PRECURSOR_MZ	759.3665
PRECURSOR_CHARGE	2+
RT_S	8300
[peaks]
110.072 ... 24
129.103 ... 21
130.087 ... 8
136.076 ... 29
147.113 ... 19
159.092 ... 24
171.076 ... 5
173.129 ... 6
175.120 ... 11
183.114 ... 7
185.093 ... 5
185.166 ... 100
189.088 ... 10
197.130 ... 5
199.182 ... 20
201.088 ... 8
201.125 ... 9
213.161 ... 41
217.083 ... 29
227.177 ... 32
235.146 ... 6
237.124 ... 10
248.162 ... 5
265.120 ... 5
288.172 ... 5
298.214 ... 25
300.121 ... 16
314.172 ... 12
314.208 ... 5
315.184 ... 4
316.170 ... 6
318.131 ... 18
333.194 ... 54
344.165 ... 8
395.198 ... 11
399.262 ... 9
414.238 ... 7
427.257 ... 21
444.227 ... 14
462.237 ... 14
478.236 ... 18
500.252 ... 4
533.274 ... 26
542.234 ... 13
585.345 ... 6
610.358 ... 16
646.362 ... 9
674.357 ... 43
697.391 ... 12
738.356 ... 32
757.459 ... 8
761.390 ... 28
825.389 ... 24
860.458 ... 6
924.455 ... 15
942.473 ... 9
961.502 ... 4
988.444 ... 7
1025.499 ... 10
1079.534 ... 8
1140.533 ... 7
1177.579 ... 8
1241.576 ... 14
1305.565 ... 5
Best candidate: LVTDTYSPVM[+15.9949]M[+15.9949]TK
Confidence: near certain
Elemental formula: C65H108N14O23S2
Monoisotopic mass: 1516.7153 Da
Precursor mass error: +2.1 ppm
Explained intensity: 50%
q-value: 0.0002
Neutral mass: 1516.718 Da
Assignments: y1-H2O = 129.103, y1-NH3 = 130.087, imm Y = 136.076, y1 = 147.113, a2 = 185.166, b2 = 213.161, y2 = 248.162, internal-TDT-H2O = 300.121, b3 = 314.208, internal-TDT = 318.131, internal-PVM[+15.9949] = 344.165, y3 = 395.198, y4-CH4SO = 478.236, y4 = 542.234, y6-CH4SO = 674.357, y6 = 738.356, y7-CH4SO = 761.390, y7 = 825.389, y8-CH4SO = 924.455, y8 = 988.444, y9-CH4SO = 1025.499, y10-CH4SO = 1140.533, y11-CH4SO = 1241.576, y11 = 1305.565

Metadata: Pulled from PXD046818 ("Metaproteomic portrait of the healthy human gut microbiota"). Sample details: organism: human gut metagenome; material: feces; clinical group: healthy. Protease for the digest: trypsin. Instrument used: orbitrap. Fragmentation used: HCD.